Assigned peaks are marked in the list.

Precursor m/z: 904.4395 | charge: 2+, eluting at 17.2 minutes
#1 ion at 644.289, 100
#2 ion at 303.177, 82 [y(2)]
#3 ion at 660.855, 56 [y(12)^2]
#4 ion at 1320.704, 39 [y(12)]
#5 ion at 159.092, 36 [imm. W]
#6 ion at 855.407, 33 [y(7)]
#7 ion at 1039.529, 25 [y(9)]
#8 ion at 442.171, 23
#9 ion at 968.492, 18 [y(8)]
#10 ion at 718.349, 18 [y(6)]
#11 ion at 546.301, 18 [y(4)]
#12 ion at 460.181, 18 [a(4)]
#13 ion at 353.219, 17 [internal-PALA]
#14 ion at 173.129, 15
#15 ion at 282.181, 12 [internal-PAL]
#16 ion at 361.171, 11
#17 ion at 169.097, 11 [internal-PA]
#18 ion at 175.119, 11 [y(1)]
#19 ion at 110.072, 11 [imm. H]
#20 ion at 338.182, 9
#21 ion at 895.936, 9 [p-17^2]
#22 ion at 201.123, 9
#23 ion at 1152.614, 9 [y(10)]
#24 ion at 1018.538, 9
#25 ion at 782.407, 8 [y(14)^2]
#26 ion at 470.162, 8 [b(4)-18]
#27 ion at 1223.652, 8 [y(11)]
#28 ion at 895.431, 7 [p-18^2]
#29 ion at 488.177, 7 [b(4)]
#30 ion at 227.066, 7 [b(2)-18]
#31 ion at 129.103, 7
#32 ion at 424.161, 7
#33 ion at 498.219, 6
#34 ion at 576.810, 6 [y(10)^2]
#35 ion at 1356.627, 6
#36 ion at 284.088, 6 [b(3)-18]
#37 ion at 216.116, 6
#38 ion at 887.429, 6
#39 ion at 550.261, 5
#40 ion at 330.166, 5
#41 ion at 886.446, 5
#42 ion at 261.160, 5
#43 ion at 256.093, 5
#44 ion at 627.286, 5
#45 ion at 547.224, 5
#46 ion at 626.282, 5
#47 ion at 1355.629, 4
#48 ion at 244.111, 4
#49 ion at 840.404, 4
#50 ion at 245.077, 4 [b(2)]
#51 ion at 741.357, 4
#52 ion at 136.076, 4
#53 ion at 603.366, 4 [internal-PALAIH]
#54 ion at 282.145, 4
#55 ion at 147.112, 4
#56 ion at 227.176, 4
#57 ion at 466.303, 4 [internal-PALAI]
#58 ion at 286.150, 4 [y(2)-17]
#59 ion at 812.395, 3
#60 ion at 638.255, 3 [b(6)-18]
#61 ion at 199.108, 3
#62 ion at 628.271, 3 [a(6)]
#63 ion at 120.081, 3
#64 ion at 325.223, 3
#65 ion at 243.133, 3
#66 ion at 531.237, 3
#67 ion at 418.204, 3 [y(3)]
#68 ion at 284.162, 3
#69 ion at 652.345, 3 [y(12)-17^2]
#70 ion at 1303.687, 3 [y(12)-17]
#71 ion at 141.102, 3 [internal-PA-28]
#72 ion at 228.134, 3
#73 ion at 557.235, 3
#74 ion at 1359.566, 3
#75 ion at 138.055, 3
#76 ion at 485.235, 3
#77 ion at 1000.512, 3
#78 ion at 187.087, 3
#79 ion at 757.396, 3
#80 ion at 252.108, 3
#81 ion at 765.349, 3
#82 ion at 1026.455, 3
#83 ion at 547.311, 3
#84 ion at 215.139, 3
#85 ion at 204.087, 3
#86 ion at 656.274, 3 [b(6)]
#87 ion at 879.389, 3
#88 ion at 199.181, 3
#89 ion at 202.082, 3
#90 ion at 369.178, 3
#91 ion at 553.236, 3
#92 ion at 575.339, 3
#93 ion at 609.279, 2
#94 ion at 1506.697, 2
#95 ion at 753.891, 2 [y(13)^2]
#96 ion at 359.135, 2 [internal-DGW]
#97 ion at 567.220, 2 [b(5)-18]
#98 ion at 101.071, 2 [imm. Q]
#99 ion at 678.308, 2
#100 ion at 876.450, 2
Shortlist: {"EDGWPALAIHGDKDQR": 0.99}
Mods: none; Formula: C78H118N24O26; Calculated monoisotopic mass: 1806.8649 Da; Matched intensity: 58%; Bond coverage: 13 of 15; Protein match: ATP-dependent RNA helicase DBP2 (DBP2, P24783); Location: 382-397; Residues whose order the peaks leave open: E1-D2, G11-D12

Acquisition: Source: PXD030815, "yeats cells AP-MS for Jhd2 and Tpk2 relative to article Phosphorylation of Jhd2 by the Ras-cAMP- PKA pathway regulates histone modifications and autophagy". Derived from Saccharomyces cerevisiae. The study asks how glucose availability, via the Ras-cAMP-PKA pathway, regulates histone H3K4 trimethylation through phosphorylation of the demethylase Jhd2 by the PKA subunit Tpk2. Affinity purification-mass spectrometry of tagged Jhd2 and Tpk2 from yeast was used to find interacting proteins and to map Jhd2 phosphorylation sites (S321, S340). Proteolysis: trypsin. Fragmentation by HCD; spectra measured on Q Exactive HF.